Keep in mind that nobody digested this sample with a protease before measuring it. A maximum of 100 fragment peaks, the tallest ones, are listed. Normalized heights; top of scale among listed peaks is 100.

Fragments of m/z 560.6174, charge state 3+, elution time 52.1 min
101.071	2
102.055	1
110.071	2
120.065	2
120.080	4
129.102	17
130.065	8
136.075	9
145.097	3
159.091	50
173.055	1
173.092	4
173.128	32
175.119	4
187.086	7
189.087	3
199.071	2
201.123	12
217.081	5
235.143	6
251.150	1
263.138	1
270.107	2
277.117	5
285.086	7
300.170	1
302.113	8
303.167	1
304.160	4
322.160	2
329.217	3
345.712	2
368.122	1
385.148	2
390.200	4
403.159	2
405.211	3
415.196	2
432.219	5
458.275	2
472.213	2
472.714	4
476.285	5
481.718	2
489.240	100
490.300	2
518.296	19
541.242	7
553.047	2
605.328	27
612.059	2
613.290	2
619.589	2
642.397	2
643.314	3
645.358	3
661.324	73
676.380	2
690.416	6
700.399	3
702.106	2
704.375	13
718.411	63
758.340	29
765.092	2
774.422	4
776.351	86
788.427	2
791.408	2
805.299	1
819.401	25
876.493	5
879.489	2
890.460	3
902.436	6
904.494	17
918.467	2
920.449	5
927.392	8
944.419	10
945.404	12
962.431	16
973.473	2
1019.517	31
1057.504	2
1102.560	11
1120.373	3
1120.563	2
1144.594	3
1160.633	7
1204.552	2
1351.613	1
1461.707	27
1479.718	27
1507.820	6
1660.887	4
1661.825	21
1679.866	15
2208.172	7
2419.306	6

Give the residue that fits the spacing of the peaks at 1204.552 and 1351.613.
Here the gap is 147.061, a match for phenylalanine (F) with its residue mass of 147.068.

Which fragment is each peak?
101.071 imm(Q), 102.055 imm(E), 120.080 imm(F), 145.097 internal TA-CO, 159.091 imm(W), 173.092 internal TA, 173.128 a2, 175.119 y1, 189.087 internal DT-CO, 199.071 internal DT-H2O, 201.123 b2, 217.081 internal DT, 277.117 internal FE, 300.170 internal IW, 302.113 internal WD, 303.167 b5(2+), 304.160 y2, 322.160 y6-H2O(2+), 329.217 b3, 385.148 internal WDT-H2O, 390.200 internal FEI, 403.159 internal WDT, 405.211 internal KFE, 415.196 y3-NH3, 432.219 y3, 458.275 b4-H2O, 472.213 y4-NH3, 472.714 y8-H2O(2+), 476.285 b4, 481.718 y8(2+), 489.240 y4, 518.296 internal KFEI, 605.328 b5, 643.314 y6-H2O, 661.324 y6, 690.416 a6, 700.399 b6-H2O, 718.411 b6, 758.340 y7-H2O, 776.351 y7, 876.493 a7, 904.494 b7, 944.419 y8-H2O, 945.404 y8-NH3, 962.431 y8, 1019.517 b8, 1057.504 y9-H2O, 1102.560 b9-H2O, 1120.563 b9, 1204.552 y10, 1351.613 y11, 1461.707 y12-H2O, 1479.718 y12

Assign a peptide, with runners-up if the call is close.
TVKFEIWDTAGQER
Posterior probability: 0.99

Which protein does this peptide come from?
Ras-related protein Rab-5C (RAB5C, Q58DS9), residues 69 to 82; the same sequence is also encoded elsewhere (other genes: 2).

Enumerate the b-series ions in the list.
b2, b3, b4, b5, b6, b7, b8 and b9.